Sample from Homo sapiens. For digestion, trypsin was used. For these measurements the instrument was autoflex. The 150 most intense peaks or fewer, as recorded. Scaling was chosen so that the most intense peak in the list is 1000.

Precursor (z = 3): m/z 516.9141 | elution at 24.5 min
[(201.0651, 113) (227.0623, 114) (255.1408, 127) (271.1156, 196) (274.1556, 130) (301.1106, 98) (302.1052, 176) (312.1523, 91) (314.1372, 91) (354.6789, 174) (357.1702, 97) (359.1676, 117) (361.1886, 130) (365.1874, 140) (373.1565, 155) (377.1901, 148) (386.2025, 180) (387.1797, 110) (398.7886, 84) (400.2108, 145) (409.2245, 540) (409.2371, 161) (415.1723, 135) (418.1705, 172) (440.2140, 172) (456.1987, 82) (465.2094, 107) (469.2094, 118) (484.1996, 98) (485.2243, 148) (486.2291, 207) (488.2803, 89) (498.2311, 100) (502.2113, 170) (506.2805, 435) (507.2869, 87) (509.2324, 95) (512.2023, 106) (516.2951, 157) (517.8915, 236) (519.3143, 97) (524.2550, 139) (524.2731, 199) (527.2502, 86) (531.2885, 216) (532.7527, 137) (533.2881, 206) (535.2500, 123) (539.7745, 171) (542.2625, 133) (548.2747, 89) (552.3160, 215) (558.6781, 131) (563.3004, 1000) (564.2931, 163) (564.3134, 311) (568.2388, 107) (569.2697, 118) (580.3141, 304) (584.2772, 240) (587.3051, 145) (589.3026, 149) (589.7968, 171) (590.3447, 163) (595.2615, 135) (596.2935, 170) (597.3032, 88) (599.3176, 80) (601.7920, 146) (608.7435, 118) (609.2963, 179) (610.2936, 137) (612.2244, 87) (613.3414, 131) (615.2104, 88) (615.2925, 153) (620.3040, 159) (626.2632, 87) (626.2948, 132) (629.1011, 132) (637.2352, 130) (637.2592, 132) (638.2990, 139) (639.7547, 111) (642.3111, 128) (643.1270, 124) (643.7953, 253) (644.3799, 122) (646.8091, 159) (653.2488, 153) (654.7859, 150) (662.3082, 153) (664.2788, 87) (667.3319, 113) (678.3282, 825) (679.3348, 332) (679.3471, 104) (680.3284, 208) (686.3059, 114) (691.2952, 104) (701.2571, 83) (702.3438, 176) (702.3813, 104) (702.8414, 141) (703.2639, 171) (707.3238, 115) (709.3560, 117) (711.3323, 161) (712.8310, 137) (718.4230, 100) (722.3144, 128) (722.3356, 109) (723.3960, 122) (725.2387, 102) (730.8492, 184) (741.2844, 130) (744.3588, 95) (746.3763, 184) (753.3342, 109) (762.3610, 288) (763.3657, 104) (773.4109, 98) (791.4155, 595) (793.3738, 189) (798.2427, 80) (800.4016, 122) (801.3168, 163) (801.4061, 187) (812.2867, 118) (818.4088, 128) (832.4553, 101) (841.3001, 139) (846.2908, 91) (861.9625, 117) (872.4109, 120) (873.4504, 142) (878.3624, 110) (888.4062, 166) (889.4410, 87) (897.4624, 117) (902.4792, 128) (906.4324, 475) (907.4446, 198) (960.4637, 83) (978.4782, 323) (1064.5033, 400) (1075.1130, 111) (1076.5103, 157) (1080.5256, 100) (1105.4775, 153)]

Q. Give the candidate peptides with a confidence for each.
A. AGQDISADLDGPPHR
Reliability: firm

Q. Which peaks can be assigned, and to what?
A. 301.1106 = int(GQD); 409.2245 = y3; 485.2243 = b5; 506.2805 = y4; 507.2869 = y4 iso1; 532.7527 = y10++; 563.3004 = y5; 589.3026 = y11++; 626.2632 = b7-NH3; 638.2990 = y12-NH3++; 646.8091 = y12++; 678.3282 = y6; 679.3348 = y6 iso1; 730.8492 = y14-NH3++; 741.2844 = b8-NH3; 773.4109 = y7-H2O; 791.4155 = y7; 906.4324 = y8; 960.4637 = y9-NH3; 1064.5033 = y10